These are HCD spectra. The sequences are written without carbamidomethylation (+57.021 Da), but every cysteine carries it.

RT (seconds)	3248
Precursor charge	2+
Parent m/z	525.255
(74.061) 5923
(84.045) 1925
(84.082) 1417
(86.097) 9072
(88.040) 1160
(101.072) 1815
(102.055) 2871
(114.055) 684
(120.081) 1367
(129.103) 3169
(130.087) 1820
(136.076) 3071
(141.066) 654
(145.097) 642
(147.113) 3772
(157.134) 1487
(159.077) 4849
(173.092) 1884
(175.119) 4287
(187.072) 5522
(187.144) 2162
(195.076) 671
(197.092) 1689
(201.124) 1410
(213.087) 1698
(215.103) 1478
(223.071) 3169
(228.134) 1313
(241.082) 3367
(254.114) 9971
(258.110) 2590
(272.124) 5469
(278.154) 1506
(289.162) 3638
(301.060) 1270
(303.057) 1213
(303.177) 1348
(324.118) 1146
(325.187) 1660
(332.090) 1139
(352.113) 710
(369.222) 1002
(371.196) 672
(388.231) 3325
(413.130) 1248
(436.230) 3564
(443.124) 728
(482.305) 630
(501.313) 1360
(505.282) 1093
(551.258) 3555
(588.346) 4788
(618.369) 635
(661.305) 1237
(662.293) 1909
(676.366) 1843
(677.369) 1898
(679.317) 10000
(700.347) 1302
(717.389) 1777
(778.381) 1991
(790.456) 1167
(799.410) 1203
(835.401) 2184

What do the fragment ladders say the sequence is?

At charge 2+, a precursor m/z of 525.255 gives a neutral mass of 1048.495 Da.

y ladder, read from the C-terminal end, beginning with water plus a proton (19.018):
y1 175.119: +156.101 = R
y2 289.162: +114.043 = N
y3 436.230: +147.068 = F
y4 551.258: +115.028 = D
y5 679.317: +128.059 = Q
y6 778.381: +99.064 = V
y7 835.401: +57.020 = G
Delta mass, final y ion to intact peptide (MH+): 214.10 = a mass that would fit D + V

The b ions, taken from the N-terminus, build up from a proton (1.007):
b1 114.055: +113.048 = A with the terminal +42.01
b2 215.103: +101.048 = T
b3 272.124: +57.021 = G
b4 371.196: +99.072 = V

The matching peptide is (+42.01)-ATGVQDFNR; 1048.494 Da is its calculated mass.

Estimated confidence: confident
Fragment assignments: 74.061: immonium T, 84.045: immonium Q-NH3, 88.040: immonium D, 101.072: immonium Q, 114.055: b(1), 120.081: immonium F, 175.119: y(1), 197.092: b(2)-H2O, 215.103: b(2), 254.114: b(3)-H2O, 272.124: b(3), 289.162: y(2), 371.196: b(4), 436.230: y(3), 551.258: y(4), 661.305: y(5)-H2O, 662.293: y(5)-NH3, 679.317: y(5), 778.381: y(6), 835.401: y(7)